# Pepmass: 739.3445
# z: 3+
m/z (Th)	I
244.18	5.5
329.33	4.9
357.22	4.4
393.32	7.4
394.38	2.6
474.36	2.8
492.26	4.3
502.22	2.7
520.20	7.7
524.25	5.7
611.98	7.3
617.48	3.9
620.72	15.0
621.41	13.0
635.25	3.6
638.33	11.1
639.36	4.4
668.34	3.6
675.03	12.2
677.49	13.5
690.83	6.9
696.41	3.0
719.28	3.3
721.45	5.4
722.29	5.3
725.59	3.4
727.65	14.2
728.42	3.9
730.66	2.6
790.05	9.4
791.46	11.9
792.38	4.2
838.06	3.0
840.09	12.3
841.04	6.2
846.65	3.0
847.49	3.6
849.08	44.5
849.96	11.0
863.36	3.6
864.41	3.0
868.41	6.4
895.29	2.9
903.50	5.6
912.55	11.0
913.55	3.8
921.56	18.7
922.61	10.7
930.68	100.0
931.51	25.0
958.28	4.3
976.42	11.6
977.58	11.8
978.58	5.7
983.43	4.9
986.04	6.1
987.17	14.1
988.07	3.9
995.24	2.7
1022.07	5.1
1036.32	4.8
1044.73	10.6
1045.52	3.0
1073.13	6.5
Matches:
1. AGDLYDDIIKEDETNMFAR 0.99
Mods: none
Elemental formula: C95H146N24O35S
Calculated mass: 2215.0103 Da
Explained intensity: 63%
Backbone bonds with an ion: 14 of 18
Residues the ladder does not order: D7-I8, K10-E11, E13-T14, A18-R19
Explained peaks:
| m/z | ion |
|---|---|
| 393.32 | y3 |
| 524.25 | y4 |
| 638.33 | y5 |
| 868.41 | y7 |
| 983.43 | y8 |
| 677.49 | y11^2+ |
| 791.46 | y13^2+ |
| 849.08 | y14^2+ |
| 930.68 | y15^2+ |
| 987.17 | y16^2+ |
| 1044.73 | y17^2+ |
| 1073.13 | y18^2+ |
| 244.18 | b3 |
| 357.22 | b4 |
| 520.20 | b5 |
| 635.25 | b6 |
| 863.36 | b8 |
| 976.42 | b9 |
| 675.03 | b12^2+ |
| 790.05 | b14^2+ |
| 912.55 | b16^2+ |
| 986.04 | b17^2+ |
| 840.09 | y14-H2O^2+ |
| 921.56 | y15-H2O^2+ |
| 502.22 | b5-H2O |
| 620.72 | y10^2+ or y15^3+ |
| 394.38 | y3 isotope |
| 639.36 | y5 isotope |

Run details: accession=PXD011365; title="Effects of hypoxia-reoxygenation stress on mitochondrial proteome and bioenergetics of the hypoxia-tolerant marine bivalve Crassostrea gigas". Sample from Magallana gigas. The sample: material: gill mitochondria; extract: phosphoprotein-enriched mitochondrial proteins. The protein sample was treated with trypsin for digestion. Fragment masses are of low resolution, good to about 0.5 m/z.